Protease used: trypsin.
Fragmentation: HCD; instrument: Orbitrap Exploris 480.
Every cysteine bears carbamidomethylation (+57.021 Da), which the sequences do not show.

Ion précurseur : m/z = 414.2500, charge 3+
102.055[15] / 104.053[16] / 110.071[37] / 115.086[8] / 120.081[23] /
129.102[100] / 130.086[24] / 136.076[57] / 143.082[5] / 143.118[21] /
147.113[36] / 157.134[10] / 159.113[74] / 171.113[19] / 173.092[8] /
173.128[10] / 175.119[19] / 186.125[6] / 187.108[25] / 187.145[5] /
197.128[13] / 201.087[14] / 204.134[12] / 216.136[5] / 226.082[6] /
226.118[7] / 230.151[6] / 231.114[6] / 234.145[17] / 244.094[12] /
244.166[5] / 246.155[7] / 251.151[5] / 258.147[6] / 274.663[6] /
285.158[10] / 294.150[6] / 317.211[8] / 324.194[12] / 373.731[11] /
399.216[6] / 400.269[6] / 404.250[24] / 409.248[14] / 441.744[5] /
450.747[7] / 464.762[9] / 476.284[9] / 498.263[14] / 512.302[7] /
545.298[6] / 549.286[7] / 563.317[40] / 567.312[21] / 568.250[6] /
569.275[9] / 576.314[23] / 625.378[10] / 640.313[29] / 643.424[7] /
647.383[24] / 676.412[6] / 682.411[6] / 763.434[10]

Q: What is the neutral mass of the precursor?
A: A neutral mass of 1239.728 Da follows from (m/z − 1.00728) × 3.

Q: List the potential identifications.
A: KVLHSISSLTR [confident]

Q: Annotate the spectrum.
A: imm H = 110.071, y(1) = 175.119, y(3)-H2O 2+ = 186.125, b(5)-NH3 2+ = 274.663, y(8)-H2O 2+ = 441.744, y(8) 2+ = 450.747, y(4) = 476.284, y(5) = 563.317, y(7) = 763.434